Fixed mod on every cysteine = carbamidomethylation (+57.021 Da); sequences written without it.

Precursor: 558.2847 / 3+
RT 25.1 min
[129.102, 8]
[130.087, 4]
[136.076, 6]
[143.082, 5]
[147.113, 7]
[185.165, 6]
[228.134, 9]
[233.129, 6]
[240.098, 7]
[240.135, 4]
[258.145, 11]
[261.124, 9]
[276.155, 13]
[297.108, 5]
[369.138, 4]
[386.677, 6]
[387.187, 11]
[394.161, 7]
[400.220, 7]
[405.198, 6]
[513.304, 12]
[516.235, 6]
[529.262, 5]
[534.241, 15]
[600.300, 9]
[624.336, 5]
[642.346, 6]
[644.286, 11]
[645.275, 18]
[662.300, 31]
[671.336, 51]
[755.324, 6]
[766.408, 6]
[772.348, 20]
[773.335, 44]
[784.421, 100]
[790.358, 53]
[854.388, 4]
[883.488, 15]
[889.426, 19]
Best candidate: AAEKEAALVQQEEEK 0.99
Source protein: Spliceosome associated factor 3, U4/U6 recycling protein (SART3, Q15020); Protein positions: 583-597
Matched peaks:
147.113 y1
276.155 y2
405.198 y3
534.241 y4
662.300 y5
790.358 y6
889.426 y7
143.082 b2
400.220 b4
529.262 b5
600.300 b6
671.336 b7
784.421 b8
883.488 b9
129.102 y1-H2O
130.087 y1-NH3
258.145 y2-H2O
387.187 y3-H2O
516.235 y4-H2O
644.286 y5-H2O
645.275 y5-NH3
772.348 y6-H2O
773.335 y6-NH3
386.677 y6-H2O++
766.408 b8-H2O
228.134 internal VQ

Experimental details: Taxon: Homo sapiens. Protein cleavage by trypsin. Ions fragmented via HCD.